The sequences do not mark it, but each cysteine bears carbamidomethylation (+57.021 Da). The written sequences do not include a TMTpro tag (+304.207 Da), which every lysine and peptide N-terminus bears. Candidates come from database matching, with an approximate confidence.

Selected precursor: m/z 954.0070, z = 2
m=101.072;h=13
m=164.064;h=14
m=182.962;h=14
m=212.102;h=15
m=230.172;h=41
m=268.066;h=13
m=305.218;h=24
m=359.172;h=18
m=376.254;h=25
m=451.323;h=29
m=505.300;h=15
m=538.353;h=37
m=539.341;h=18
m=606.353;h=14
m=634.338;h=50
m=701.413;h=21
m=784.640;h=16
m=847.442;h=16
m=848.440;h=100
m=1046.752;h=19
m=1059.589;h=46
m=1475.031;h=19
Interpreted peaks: y1 +K (451.323), y2 +S (538.353), y3 +Y (701.413), y6 +PNF (1059.589), b1 +A (376.254), b2 +E (505.300), b3 +E (634.338), b5 +VD (848.440), a3 (606.353), int PN (212.102), int PNF (359.172), tag ion (305.218)
Hits:
1. AEEVDPNFYSK	0.99
PTMs: only the fixed ones
Cleavages seen: 7 of 10
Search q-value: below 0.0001
Residues whose order the peaks leave open: V4-D5, P6-F8

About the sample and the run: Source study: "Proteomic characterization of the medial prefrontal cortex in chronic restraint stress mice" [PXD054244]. This one is from Mus musculus. Recorded for this sample: material: medial prefrontal cortex. The peptides result from digestion with trypsin. Acquisition instrument: Orbitrap Fusion Lumos.